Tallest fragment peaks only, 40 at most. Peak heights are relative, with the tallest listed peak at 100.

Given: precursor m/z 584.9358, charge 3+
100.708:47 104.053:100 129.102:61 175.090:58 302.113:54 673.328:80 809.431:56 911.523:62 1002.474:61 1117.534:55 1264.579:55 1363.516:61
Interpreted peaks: 104.053 = imm M; 129.102 = y1-H2O; 175.090 = a2; 673.328 = y5; 1002.474 = y8; 1117.534 = y9; 1264.579 = y10
Leading candidate: MATANFDESIEM[Oxidation]HIK
Estimated confidence: probable, 90%
Modified residues: oxidation on M12 | Elemental formula: C74H117N19O26S2 | Mass error: -0.2 ppm | Share of listed intensity explained: 63% | Order not fixed by the main ion series: M1-N5, E8-I10, E11-K15

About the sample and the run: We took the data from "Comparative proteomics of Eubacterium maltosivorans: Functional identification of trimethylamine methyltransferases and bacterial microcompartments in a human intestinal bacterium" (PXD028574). Biological source: Eubacterium maltosivorans. Eubacterium maltosivorans, a human gut bacterium, was grown on different quaternary amines (carnitine, choline, betaine) and a further condition to identify proteins such as trimethylamine methyltransferases and bacterial microcompartment proteins involved in their degradation. Each condition was done in two biological replicates and analysed by shotgun proteomics. Conditions of this sample: material: cells; medium: basal medium with 2.5 g/L peptone and 2.5 g/L yeast extract; time: late exponential phase. Digestion was done with trypsin. Fragment spectra were generated by HCD and measured on Orbitrap Exploris 480.